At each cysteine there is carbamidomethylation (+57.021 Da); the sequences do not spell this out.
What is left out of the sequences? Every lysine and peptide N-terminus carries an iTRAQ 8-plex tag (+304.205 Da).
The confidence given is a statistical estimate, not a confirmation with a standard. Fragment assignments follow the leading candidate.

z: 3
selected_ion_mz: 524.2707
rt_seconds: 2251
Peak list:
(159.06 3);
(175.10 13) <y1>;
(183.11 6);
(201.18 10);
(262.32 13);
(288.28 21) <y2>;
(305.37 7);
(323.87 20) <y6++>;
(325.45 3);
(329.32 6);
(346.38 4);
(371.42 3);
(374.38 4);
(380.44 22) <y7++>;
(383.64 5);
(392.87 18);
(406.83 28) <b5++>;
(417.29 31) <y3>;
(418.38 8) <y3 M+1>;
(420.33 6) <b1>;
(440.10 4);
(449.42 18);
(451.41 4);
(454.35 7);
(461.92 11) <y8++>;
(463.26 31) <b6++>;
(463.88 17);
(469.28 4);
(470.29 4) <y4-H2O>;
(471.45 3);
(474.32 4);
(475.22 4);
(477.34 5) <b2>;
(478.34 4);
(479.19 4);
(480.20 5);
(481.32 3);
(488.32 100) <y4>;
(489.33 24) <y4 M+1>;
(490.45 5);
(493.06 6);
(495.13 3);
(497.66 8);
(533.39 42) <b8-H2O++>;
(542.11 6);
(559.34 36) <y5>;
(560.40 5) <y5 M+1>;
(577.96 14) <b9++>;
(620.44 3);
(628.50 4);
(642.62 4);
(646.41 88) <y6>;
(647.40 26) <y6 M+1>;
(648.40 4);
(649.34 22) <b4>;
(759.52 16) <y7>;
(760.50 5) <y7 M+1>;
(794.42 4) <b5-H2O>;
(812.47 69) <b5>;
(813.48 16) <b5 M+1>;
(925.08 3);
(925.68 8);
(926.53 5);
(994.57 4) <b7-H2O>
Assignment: DGN[+0.9840]GYISAAELR (95%)
Calculated monoisotopic mass: 1569.7942 Da; Mass error: -2.5 ppm; Matched intensity: 75%; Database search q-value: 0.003

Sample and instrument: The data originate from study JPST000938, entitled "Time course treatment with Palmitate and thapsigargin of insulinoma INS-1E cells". The sample derives from Rattus rattus. The proteins were cleaved with trypsin. MS instrument: LTQ Orbitrap Velos | fragmentation: CID. Fragment m/z values are accurate only to about 0.5.